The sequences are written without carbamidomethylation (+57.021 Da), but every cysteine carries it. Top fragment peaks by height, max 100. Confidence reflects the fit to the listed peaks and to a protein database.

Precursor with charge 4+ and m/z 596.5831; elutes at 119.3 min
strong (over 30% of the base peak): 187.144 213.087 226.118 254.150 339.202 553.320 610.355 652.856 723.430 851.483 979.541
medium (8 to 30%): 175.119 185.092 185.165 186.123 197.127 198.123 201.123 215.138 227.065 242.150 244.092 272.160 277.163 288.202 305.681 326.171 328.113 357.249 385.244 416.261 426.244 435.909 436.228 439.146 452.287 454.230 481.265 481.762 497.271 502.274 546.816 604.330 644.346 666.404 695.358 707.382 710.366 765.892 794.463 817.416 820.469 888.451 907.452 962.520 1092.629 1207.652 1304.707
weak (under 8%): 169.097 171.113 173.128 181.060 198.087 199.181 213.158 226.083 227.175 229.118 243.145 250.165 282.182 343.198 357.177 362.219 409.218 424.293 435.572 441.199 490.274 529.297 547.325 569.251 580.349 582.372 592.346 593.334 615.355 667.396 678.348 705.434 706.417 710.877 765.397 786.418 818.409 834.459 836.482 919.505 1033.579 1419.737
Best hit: ITGIPQLLQDPDLQGAGLHQIR
Match confidence: 99%
Modifications: none
Formula: C105H175N31O32
Precursor error: +0.6 ppm
Organism: Cupriavidus metallidurans
Measured neutral mass: 2382.303 Da
Order not fixed by the main ion series: I1-T2, P5-Q6, L7-Q9
Assignments: 171.113 -> int(GI), 175.119 -> y1, 185.092 -> int(DP-CO), 187.144 -> a2, 197.127 -> b2-H2O, 198.123 -> int(PQ-CO), 199.181 -> int(LL-CO), 201.123 -> int(DL-CO), 213.087 -> int(DP), 215.138 -> b2, 226.118 -> int(PQ), 227.175 -> int(LL), 229.118 -> int(DL), 242.150 -> int(QL), 244.092 -> int(QD), 254.150 -> b3-H2O, 272.160 -> b3, 277.163 -> y4²⁺, 288.202 -> y2, 326.171 -> int(PDL), 328.113 -> int(DPD), 339.202 -> int(IPQ), 357.177 -> int(LQD), 357.249 -> a4, 362.219 -> y6²⁺, 385.244 -> b4, 416.261 -> y3, 426.244 -> y8²⁺, 435.572 -> y12³⁺, 435.909 -> y12³⁺ M+1, 436.228 -> int(GLHQ), 441.199 -> int(DPDL), 452.287 -> int(IPQL), 454.230 -> int(LQDP), 481.762 -> y9-NH3²⁺, 490.274 -> y9²⁺, 546.816 -> y10²⁺, 553.320 -> y4, 592.346 -> b6-H2O, 593.334 -> b6-NH3, 604.330 -> y11²⁺, 610.355 -> b6, 644.346 -> y12-NH3²⁺, 652.856 -> y12²⁺, 666.404 -> y5, 705.434 -> b7-H2O, 706.417 -> b7-NH3, 710.366 -> y13²⁺, 765.397 -> y14-H2O²⁺, 765.892 -> y14-NH3²⁺, 794.463 -> y7, 834.459 -> y8-NH3, 851.483 -> y8, 962.520 -> y9-NH3, 979.541 -> y9, 1092.629 -> y10, 1207.652 -> y11, 1304.707 -> y12, 1419.737 -> y13

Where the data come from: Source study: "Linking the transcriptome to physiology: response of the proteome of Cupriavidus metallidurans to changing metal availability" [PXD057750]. Biological source: Cupriavidus metallidurans CH34. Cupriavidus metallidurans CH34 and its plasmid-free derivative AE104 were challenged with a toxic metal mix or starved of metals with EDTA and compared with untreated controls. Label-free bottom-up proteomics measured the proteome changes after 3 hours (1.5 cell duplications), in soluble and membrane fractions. Experimental condition: medium: Tris-buffered mineral salt medium with sodium gluconate. Cleaved with trypsin. The measurements used Orbitrap Exploris 480 as the mass spectrometer and HCD for fragmentation.